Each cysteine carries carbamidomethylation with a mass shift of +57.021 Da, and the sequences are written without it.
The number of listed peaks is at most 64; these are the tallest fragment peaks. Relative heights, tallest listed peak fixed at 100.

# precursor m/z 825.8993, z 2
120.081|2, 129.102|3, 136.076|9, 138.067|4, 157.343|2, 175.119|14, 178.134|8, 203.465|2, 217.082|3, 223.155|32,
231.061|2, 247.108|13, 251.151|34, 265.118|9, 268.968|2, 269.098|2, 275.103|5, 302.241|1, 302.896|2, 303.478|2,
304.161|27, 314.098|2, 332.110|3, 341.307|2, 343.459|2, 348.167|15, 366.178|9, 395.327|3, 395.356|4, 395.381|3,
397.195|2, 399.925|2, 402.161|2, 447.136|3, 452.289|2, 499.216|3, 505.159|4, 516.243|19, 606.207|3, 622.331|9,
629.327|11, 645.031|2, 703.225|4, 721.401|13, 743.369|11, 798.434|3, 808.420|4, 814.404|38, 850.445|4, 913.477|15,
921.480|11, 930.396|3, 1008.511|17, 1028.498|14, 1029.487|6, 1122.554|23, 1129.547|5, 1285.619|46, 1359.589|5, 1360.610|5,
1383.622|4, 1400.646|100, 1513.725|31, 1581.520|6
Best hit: HLDYNSAEVFAAASR
Confidence: 99%
PTMs: none | Elemental formula: C72H107N21O24 | Bonds covered: 10 of 14 | Protein match: Bifunctional oligoribonuclease/PAP phosphatase NrnA (FUT82_07670, A0A0B7H026) | Position in protein: 173-187 | Residues the ladder does not order: F10-S14
Marked peaks:
175.119,y1
622.331,y6
721.401,y7
850.445,y8
921.480,y9
1008.511,y10
1122.554,y11
1285.619,y12
1400.646,y13
1513.725,y14
251.151,b2
366.178,b3
930.396,b8
1383.622,y13-17
348.167,b3-18
223.155,a2
402.161,internal NSAE
120.081,imm(F)
136.076,imm(Y)

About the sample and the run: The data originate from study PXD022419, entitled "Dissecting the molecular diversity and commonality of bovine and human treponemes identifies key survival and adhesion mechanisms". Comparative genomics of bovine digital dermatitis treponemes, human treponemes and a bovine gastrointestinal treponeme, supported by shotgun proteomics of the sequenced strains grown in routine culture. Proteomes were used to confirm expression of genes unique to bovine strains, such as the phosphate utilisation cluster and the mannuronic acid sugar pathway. Conditions of this sample: organism: Treponema phagedenis; material: cell pellet. Digest: trypsin. The peptides were measured on Q Exactive.